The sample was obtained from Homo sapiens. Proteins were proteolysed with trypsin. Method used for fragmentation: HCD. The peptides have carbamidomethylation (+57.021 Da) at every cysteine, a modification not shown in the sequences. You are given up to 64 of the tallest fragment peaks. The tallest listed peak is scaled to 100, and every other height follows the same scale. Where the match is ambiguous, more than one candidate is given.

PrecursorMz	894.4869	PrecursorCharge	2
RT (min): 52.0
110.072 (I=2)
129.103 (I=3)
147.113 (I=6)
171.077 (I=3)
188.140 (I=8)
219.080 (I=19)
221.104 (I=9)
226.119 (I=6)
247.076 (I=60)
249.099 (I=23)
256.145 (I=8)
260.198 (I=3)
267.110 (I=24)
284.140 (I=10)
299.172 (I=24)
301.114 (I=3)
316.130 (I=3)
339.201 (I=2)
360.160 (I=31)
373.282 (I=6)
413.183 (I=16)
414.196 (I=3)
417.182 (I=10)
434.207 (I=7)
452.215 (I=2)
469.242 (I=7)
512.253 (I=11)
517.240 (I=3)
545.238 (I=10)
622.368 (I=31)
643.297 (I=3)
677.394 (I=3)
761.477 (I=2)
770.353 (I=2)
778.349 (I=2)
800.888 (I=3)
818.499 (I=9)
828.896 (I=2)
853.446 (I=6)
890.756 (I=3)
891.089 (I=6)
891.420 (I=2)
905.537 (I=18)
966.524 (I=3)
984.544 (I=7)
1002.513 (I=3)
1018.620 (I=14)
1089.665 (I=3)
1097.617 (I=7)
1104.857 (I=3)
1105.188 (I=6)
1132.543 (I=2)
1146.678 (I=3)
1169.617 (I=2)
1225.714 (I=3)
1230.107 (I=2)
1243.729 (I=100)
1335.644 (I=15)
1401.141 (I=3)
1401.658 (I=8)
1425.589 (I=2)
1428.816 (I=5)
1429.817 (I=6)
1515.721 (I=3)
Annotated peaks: 147.113 is y1+; 260.198 is y2+; 373.282 is y3+; 761.477 is y7+; 818.499 is y8+; 905.537 is y9+; 1018.620 is y10+; 1089.665 is y11+; 1146.678 is y12+; 1243.729 is y13+; 622.368 is y13++; 1428.816 is y15+; 247.076 is b2+; 360.160 is b3+; 417.182 is b4+; 545.238 is b5+; 770.353 is b8+; 129.103 is y1-H2O+; 1225.714 is y13-H2O+; 677.394 is y14-H2O++; 219.080 is a2+; 226.119 is int(QP); 299.172 is int(IGQ); 339.201 is int(PGAL); 1429.817 is y15+ isotope
Ranked matches:
1. DMIGQPGALSGTTSVLIK (prob. 99%)
Mods: none
Precursor mass error: +5.2 ppm
Protein match: Cadherin-19 (CDH19, Q9H159)
Species: Homo sapiens
Observed mass: 1786.959 Da